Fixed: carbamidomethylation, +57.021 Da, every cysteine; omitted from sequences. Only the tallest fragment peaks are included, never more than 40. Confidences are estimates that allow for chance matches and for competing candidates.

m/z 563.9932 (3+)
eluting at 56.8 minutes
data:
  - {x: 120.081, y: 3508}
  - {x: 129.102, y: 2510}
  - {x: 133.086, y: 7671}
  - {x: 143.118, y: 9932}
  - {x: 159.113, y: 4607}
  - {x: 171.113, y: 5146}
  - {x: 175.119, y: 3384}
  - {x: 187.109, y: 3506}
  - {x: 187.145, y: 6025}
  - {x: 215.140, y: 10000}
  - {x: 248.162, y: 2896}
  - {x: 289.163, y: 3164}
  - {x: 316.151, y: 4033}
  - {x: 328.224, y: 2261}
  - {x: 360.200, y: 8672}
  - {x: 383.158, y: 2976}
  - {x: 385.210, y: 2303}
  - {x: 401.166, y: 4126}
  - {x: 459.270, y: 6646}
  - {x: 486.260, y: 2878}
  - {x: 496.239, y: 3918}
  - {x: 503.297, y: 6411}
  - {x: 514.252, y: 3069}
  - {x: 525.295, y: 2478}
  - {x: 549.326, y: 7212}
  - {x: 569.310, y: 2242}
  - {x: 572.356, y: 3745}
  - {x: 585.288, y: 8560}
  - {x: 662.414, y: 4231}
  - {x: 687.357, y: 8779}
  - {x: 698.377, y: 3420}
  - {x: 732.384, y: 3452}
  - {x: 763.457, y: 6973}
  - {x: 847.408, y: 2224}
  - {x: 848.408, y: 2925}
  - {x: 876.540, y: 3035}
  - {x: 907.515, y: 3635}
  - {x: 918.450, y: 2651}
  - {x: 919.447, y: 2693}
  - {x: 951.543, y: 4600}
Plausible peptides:
1) AVSVELSQLTISTLTK (prob. 90%)
Modifications: none; Molecular formula: C74H132N18O26; Theoretical neutral mass: 1688.9560 Da; Error: +1.0 ppm; Bonds covered: 7 of 15; Observed mass: 1688.958 Da; Residues the ladder does not order: A1-V2, S3-E5, L6-Q8, S12-L14, T15-K16
Ion assignments:
129.10 y1-H2O
143.12 a2
171.11 b2
248.16 y2
316.15 internal-SVE
328.22 internal-LTI
486.26 b5
549.33 y5
662.41 y6
763.46 y7
876.54 y8

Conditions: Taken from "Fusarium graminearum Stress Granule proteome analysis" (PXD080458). Organism of origin: Fusarium graminearum. Recorded for this sample: extract: stress granule-enriched fraction. The enzyme used for digestion was trypsin. Instrument: Q Exactive.